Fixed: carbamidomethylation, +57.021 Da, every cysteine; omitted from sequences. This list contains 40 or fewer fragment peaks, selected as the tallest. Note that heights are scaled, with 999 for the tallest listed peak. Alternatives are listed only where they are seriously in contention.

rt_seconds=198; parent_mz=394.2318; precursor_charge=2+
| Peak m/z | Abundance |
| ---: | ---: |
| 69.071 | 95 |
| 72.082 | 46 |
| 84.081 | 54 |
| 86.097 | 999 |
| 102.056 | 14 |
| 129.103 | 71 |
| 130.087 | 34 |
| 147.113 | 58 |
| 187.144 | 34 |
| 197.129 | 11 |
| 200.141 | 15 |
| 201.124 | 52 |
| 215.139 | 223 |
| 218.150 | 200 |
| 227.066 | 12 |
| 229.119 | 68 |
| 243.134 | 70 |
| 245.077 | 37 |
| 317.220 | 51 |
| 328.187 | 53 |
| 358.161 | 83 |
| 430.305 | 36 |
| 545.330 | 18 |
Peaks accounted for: 72.08 immonium V; 84.08 immonium K-NH3; 86.10 immonium L/I; 102.06 immonium E; 129.10 y1-H2O; 130.09 y1-NH3; 147.11 y1; 200.14 y2-H2O; 201.12 y2-NH3; 215.14 a2; 218.15 y2; 227.07 int(ED-H2O); 229.12 int(DL); 243.13 b2; 245.08 int(ED); 317.22 y3; 328.19 int(DLV); 358.16 b3; 430.31 y4; 545.33 y5
Top hit: IEDLVAK
Chance of being right: 0.90
Next best: LEDIVAK (prob. 0.05)
Mods: none
Molecular formula: C35H62N8O12
Calculated mass: 786.4487 Da
Precursor error: +0.4 ppm
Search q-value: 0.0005
Protein: Citrate synthase (gltA, P56062)
Organism: Helicobacter pylori

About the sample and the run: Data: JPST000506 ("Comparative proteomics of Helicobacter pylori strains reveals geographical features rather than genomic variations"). Sample conditions: organism: Helicobacter pylori. Peptides were generated by digestion with trypsin.